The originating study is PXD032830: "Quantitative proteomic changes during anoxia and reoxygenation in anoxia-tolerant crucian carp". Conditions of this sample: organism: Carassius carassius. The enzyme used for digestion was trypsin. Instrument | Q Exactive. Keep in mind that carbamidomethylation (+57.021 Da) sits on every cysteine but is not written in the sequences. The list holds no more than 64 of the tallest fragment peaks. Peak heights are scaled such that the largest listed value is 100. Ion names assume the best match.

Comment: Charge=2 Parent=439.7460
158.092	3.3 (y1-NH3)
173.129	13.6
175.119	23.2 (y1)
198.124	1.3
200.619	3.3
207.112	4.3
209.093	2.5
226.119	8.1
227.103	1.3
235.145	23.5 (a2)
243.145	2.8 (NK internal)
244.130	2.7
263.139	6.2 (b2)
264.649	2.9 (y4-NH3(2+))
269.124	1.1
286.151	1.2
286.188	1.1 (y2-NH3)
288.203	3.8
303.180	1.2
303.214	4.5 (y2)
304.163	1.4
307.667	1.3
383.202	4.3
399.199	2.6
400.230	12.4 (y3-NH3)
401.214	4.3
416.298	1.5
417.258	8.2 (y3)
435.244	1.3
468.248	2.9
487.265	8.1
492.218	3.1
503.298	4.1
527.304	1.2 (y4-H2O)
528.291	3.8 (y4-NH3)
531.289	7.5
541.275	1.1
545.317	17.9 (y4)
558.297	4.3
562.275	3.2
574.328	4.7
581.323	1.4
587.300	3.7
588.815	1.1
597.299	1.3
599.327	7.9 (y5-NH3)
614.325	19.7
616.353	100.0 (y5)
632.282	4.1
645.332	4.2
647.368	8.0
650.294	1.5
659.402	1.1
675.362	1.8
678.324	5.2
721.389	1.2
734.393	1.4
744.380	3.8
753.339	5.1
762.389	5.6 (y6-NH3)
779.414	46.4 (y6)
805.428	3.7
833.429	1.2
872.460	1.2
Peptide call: VYAQNKR
Estimated confidence: 99%
Modifications: none
Error: +0.5 ppm
Cleavages seen: 6 of 6
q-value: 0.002
Specificity: one end was not made by the enzyme